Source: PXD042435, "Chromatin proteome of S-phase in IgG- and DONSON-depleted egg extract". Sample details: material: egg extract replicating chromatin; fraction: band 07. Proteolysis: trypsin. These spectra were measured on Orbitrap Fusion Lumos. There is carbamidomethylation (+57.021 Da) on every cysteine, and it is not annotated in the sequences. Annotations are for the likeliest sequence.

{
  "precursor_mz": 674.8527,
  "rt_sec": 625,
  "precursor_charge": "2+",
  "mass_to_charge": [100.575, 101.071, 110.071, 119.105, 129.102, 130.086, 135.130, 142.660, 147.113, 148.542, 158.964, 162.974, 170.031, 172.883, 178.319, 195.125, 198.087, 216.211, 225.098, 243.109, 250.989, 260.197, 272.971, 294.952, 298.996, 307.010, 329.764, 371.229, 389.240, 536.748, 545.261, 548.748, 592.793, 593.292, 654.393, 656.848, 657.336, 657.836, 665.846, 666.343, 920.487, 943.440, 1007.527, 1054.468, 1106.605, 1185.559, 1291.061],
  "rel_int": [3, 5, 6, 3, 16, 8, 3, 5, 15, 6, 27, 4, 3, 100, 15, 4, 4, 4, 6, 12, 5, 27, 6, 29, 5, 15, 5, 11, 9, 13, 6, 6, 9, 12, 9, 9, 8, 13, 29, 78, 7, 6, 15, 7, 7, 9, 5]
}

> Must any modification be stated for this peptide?
No, there is none to report.

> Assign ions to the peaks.
  101.071 a1
  110.071 imm(H)
  129.102 y1-H2O
  130.086 y1-NH3
  147.113 y1
  225.098 b2-H2O
  243.109 b2
  260.197 y2
  371.229 y3-H2O
  389.240 y3
  536.748 b9-NH3²⁺
  545.261 b9²⁺
  592.793 b10-H2O²⁺
  593.292 b10-NH3²⁺
  654.393 y5
  665.846 precursor-H2O²⁺
  666.343 precursor-NH3²⁺
  920.487 y7
  943.440 b8-NH3
  1007.527 y8
  1106.605 y9
  1185.559 b10-NH3

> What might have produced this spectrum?
QNVSHEHKEIK
Confidence: 99%
Close rivals: none found

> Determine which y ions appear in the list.
y1, y2, y3, y5, y7, y8 and y9.

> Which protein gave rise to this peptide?
Cortactin S homeolog (cttn.S, B7ZQN6), residues 58 to 68 (shared; other genes: 1).

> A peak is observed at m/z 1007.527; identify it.
m/z 1007.527 is y8: the last 8 residues (SHEHKEIK), charge 1+.

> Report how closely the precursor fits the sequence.
Calculated m/z: 674.8520; error: +1.0 ppm.